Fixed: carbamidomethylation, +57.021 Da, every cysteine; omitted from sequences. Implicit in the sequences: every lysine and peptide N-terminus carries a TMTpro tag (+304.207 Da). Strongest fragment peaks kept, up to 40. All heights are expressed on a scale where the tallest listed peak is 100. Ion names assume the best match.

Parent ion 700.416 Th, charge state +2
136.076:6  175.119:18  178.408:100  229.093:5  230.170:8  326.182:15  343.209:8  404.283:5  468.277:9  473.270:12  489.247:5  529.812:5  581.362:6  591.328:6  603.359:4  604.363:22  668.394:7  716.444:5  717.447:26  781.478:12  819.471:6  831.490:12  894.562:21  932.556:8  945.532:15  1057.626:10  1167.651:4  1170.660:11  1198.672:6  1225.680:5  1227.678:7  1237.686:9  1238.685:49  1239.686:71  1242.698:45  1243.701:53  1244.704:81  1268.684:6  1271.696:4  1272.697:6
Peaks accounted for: Imm-Y = 136.08 | y(1)+ = 175.12 | y(3)-NH3+ = 326.18 | y(3)+ = 343.21 | b(1)+ = 468.28 | y(4)-NH3+ = 489.25 | b(2)+ = 581.36 | b(3)+ = 668.39 | b(4)+ = 781.48 | y(7)+ = 819.47 | b(5)+ = 894.56 | y(8)+ = 932.56 | b(6)+ = 1057.63
Leading candidate: YLSLLYPAR [0.99]
Elemental formula: C61[13C]7H107N13[15N]2O16
Intensity explained: 18%
Bonds covered: 7 of 8
Measured neutral mass: 1398.817 Da

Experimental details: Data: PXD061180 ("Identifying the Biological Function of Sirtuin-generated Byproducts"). Species of origin: Homo sapiens. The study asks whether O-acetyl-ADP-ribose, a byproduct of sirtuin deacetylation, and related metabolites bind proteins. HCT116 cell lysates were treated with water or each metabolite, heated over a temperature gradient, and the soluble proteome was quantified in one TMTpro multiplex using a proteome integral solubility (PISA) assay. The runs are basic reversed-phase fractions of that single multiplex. Sample details: strain: HCT116; material: cell lysate; extract: soluble fraction after 48-58 °C heat gradient; multiplexed treatments: water control, O-acetyl-ADP-ribose, ADP-ribose, nicotinamide, NAD, AMP (1 mM each). Protein cleavage by trypsin. Acquisition: HCD on Orbitrap Fusion Lumos.